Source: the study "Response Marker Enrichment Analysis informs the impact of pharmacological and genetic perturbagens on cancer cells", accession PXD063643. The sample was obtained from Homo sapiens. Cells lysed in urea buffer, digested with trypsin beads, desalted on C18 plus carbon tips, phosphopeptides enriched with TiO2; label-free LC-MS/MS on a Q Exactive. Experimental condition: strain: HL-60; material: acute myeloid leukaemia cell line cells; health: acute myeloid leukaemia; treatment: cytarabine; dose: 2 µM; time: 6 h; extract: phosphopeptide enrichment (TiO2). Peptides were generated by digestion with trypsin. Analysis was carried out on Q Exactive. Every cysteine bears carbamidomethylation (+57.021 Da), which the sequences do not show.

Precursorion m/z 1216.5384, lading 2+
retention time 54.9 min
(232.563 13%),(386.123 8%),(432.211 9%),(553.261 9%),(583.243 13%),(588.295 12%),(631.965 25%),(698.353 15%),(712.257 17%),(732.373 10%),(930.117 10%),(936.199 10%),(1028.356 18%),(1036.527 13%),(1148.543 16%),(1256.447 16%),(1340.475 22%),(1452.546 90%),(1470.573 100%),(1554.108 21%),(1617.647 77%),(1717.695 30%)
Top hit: HDSEQDNSDNNTIFVQGLGENV (very likely)
Modified residues: none
Matched intensity: 66%
Backbone bonds with an ion: 6 of 21
Protein's organism: Homo sapiens
Precursor neutral mass: 2431.062 Da
Peptide ends: one end was not made by the enzyme
Fragment assignments:
588.295  y6
698.353  y7-H2O
712.257  b6
1028.356  b9
1256.447  b11
1340.475  b12-NH3
1452.546  b13-H2O
1470.573  b13
1617.647  b14